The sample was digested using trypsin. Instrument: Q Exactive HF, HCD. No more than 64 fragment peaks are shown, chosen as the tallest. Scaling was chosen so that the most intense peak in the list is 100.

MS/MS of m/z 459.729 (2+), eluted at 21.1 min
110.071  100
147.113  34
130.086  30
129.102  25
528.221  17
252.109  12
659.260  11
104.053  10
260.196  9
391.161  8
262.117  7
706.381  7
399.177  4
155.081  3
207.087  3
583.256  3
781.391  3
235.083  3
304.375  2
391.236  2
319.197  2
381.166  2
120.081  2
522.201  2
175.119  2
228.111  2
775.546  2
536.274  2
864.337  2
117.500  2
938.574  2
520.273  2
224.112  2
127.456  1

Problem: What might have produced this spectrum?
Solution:
1. HNFEMLK (confidence 99%)

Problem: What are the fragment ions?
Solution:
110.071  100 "Imm-H"
147.113  34 "y1+"
130.086  30 "y1-NH3+"
129.102  25 "y1-H2O+"
528.221  17 "b4+"
252.109  12 "b2+"
659.260  11 "b5+"
104.053  10 "Imm-M"
260.196  9 "y2+"
391.161  8 "internal-NFE"
262.117  7 "internal-NF"
706.381  7 "none"
399.177  4 "b3+"
155.081  3 "none"
207.087  3 "none"
583.256  3 "none"
781.391  3 "y6+"
235.083  3 "b2-NH3+"
304.375  2 "none"
391.236  2 "y3+"
319.197  2 "none"
381.166  2 "b3-H2O+"
120.081  2 "Imm-F"
522.201  2 "internal-NFEM"
175.119  2 "none"
228.111  2 "none"
775.546  2 "none"
536.274  2 "none"
864.337  2 "none"
117.500  2 "none"
938.574  2 "none"
520.273  2 "none"
224.112  2 "a2+"
127.456  1 "none"

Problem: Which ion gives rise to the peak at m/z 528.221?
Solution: m/z 528.221 corresponds to b4+, i.e. the first 4 residues (HNFE), charge 1+.

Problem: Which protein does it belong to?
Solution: Reverse transcriptase Ty1/copia-type domain-containing protein (PCOR1329_LOCUS67118, A0ABN9WKJ1, Prorocentrum cordatum), residues 298 to 304.

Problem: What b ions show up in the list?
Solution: b2, b3, b4 and b5.